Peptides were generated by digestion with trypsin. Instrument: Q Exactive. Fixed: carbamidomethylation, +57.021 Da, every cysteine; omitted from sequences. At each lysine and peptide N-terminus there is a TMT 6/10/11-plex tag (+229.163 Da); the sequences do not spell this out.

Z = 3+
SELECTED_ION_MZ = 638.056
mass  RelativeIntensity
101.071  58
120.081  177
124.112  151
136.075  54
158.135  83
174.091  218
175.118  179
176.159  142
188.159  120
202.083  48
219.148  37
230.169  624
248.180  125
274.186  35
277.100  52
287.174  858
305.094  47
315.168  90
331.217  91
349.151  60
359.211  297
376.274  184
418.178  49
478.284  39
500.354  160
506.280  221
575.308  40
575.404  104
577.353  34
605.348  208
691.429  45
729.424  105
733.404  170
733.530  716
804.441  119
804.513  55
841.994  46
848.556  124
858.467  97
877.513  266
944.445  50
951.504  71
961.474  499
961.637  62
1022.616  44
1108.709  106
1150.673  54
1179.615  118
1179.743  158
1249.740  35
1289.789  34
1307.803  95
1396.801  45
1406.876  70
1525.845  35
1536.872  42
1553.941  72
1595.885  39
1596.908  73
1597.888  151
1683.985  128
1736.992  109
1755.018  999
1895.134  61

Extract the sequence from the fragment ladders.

A neutral mass of 1911.146 Da follows from the precursor at m/z 638.056 with charge 3+.

We read the y series from the C-terminus, starting from water plus a proton (19.018):
y1 376.274: +357.256 = K(+229.16)
y2 733.530: +357.256 = K(+229.16)
y3 848.556: +115.026 = D
y4 961.637: +113.081 = L/I
y5 1108.709: +147.072 = F
y6 1179.743: +71.034 = A
y7 1307.803: +128.060 = Q
y8 1406.876: +99.073 = V
y9 1553.941: +147.065 = F
From: last y ion; to: whole peptide (MH+); difference: 358.21 = E with the terminal +229.16

b ladder from the N-terminus, baseline proton = 1.007:
b1 359.211: +358.204 = E with the terminal +229.16
b2 506.280: +147.069 = F
b3 605.348: +99.068 = V
b4 733.404: +128.056 = Q
b5 804.441: +71.037 = A
b6 951.504: +147.063 = F
b8 1179.615: +228.111 = a gap that could be D + L/I, or E + V, or M + P
b9 1536.872: +357.257 = K(+229.16)
Step from the last b ion to MH+ less water: 357.27 = K(+229.16)

The matching peptide is EFVQAFLDKK; 1911.144 Da is its calculated mass. The steps do not tell L from I, so the letters chosen there are not shown by the ladders.

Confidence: 99%
Fragment ions:
- 733.530: y2
- 230.169: whole tag
- 359.211: b1
- 506.280: b2
- 605.348: b3
- 376.274: y1
- 120.081: Imm-F
- 733.404: b4
- 1179.743: y6
- 848.556: y3
- 804.441: b5
- 1179.615: b8
- 1108.709: y5
- 1307.803: y7
- 331.217: a1
- 1553.941: y9
- 951.504: b6
- 1406.876: y8
- 961.637: y4
- 101.071: Imm-Q
- 1536.872: b9
- 478.284: a2
- 577.353: a3
- 1289.789: y7-H2O